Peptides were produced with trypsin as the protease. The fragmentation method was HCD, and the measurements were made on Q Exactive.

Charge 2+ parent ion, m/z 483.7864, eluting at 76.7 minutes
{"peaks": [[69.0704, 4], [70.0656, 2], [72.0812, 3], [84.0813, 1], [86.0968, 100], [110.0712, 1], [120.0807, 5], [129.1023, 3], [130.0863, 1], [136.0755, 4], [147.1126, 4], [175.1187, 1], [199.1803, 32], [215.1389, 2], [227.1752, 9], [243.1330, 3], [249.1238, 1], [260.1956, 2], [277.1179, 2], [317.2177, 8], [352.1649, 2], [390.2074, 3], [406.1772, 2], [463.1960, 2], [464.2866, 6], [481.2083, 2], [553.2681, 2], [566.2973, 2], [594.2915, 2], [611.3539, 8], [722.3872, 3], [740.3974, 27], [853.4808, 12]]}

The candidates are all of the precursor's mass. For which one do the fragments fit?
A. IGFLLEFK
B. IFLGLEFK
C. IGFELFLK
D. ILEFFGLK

D - ILEFFGLK. b and y ions matched: 2 for A, 2 for B, 3 for C and 8 for D.

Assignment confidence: firm, 99%
Labelled peaks:
mz,ion
86.0968,imm. L/I
199.1803,a2
740.3974,y6
853.4808,y7
227.1752,b2
611.3539,y5
317.2177,y3
464.2866,y4
120.0807,imm. F
147.1126,y1
722.3872,y6-18
129.1023,y1-18
243.1330,internal LE
260.1956,y2
481.2083,internal EFFG
277.1179,internal EF
352.1649,internal FFG
215.1389,internal LE-28
130.0863,y1-17
84.0813,imm. K-17
249.1238,internal EF-28